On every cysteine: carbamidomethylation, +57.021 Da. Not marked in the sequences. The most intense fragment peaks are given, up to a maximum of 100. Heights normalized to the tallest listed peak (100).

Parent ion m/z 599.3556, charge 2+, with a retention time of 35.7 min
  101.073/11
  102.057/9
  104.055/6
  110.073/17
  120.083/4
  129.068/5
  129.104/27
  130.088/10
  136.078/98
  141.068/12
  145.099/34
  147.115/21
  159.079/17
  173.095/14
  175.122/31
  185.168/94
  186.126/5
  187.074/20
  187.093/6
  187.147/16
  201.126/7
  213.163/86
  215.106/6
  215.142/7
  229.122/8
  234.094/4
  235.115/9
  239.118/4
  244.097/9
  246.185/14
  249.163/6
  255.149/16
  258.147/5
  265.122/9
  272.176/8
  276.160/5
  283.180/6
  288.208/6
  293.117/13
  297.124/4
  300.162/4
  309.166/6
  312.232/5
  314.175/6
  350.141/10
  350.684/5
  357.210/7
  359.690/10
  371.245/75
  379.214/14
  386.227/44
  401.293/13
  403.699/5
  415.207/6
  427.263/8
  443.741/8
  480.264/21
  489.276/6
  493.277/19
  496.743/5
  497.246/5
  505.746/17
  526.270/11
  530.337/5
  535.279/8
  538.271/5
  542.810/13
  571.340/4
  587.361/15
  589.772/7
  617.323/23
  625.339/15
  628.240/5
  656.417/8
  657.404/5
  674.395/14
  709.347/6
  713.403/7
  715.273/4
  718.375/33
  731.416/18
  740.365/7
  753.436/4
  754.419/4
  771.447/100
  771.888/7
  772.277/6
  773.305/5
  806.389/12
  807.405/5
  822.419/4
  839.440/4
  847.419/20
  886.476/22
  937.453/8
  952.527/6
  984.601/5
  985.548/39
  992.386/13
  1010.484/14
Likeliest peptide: IVVDPGKNEVK
ID confidence: 99%
Could also be: -
Precursor neutral mass: 1196.697 Da
Peak assignments: immonium E (102.057) | y1-H2O (129.104) | y1-NH3 (130.088) | y1 (147.115) | a2 (185.168) | b2 (213.163) | y2 (246.185) | internal PGK (283.180) | b3 (312.232) | internal VVD (314.175) | y7++ (386.227) | b4 (427.263) | y8++ (443.741) | y4 (489.276) | y9++ (493.277) | internal PGKNE (526.270) | y10++ (542.810) | internal PGKNEV (625.339) | y6 (674.395) | y7-H2O (753.436) | y7-NH3 (754.419) | y7 (771.447) | y8 (886.476) | b9 (952.527) | y9 (985.548)

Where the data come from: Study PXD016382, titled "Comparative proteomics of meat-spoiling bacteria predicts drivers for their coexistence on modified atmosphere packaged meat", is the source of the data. Sample details: material: bacterial cells; medium: meat simulation medium; time: exponential growth phase. The digesting enzyme was trypsin. Acquisition details: instrument Q Exactive HF-X, fragmentation HCD.